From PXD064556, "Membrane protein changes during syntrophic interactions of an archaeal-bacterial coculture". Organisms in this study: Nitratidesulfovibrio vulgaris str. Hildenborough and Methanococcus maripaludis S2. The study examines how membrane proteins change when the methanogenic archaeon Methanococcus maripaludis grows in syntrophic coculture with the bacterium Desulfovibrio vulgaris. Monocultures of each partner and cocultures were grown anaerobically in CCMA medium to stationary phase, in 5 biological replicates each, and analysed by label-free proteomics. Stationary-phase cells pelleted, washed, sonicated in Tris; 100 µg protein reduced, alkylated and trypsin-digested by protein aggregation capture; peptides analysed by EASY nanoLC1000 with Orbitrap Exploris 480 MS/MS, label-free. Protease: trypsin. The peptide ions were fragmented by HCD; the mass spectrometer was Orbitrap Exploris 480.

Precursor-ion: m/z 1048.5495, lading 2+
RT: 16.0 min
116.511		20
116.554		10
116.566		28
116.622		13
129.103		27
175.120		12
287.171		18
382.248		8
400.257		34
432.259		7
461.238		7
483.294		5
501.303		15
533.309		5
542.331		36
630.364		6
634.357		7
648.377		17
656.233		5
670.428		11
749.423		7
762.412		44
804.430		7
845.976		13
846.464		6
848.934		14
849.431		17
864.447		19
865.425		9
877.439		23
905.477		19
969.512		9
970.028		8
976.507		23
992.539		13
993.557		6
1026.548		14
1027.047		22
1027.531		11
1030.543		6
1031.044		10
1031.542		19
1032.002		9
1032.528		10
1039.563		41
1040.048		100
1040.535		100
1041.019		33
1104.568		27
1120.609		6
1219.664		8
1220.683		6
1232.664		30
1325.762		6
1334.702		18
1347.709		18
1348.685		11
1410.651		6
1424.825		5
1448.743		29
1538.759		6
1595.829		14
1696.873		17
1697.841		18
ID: TGKITFTDKQVDQTTGTVR
ID confidence: high
PTMs: none; Precursor error: -3.1 ppm; Explained intensity: 56%; Cleavages seen: 15 of 18; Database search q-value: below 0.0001; Source protein: Efflux transporter, RND family, MFP subunit (DVU_0060, Q72G03); Taxon: Nitratidesulfovibrio vulgaris
Identified fragments: [(175.120, "y1"), (287.171, "b3"), (382.248, "b4-H2O"), (400.257, "b4"), (432.259, "y4"), (483.294, "b5-H2O"), (501.303, "b5"), (533.309, "y5"), (630.364, "b6-H2O"), (634.357, "y6"), (648.377, "b6"), (749.423, "b7"), (762.412, "y7"), (848.934, "y15^2+"), (849.431, "y15^2+ 13C"), (864.447, "b8"), (877.439, "y8"), (905.477, "y16^2+"), (969.512, "y17^2+"), (976.507, "y9"), (992.539, "b9"), (1039.563, "prec-H2O^2+"), (1040.048, "prec-NH3^2+"), (1104.568, "y10"), (1120.609, "b10"), (1219.664, "b11"), (1232.664, "y11"), (1334.702, "b12"), (1347.709, "y12"), (1448.743, "y13"), (1595.829, "y14"), (1696.873, "y15")]